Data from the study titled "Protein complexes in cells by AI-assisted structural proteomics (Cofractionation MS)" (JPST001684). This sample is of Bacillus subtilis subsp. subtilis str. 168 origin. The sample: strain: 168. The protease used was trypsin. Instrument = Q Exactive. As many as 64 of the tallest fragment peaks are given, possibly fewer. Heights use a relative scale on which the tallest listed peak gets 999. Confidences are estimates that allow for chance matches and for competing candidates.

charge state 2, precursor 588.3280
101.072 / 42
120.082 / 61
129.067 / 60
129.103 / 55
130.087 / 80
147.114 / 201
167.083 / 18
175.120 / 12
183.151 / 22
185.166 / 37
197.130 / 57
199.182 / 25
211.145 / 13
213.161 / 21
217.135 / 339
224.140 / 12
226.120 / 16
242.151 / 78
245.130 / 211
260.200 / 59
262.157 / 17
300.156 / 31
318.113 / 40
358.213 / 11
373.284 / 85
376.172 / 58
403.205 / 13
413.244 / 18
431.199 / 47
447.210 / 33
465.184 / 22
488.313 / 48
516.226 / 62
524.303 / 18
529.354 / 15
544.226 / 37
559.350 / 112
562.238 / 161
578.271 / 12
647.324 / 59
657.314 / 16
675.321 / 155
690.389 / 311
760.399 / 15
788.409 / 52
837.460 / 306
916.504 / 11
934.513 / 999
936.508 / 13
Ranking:
1) GALPFMADLIK (99%)
Molecular formula: C55H90N12O14S
Share of listed intensity explained: 88%
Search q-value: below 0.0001
Source protein: Hypoxanthine-guanine phosphoribosyltransferase (hprT, P37472)
Protein positions: 44-54
Measured neutral mass: 1174.641 Da
Stretches of unproven order: G1-A2
Peak labels:
mz,ion
101.072,a2+
120.082,imm F
129.067,b2+
129.103,y1-H2O+
130.087,y1-NH3+
147.114,y1+
183.151,int(LP-CO)
211.145,int(LP)
217.135,int(PF-CO)
224.140,b3-H2O+
242.151,b3+
245.130,int(PF)
260.200,y2+
300.156,int(ADL)
318.113,int(MAD)
358.213,int(LPF)
373.284,y3+
376.172,int(PFM)
413.244,int(ADLI)
431.199,int(MADL)
447.210,int(PFMA)
465.184,int(FMAD)
488.313,y4+
524.303,y9++
559.350,y5+
562.238,int(PFMAD)
675.321,int(PFMADL)
690.389,y6+
837.460,y7+
916.504,y8-H2O+
934.513,y8+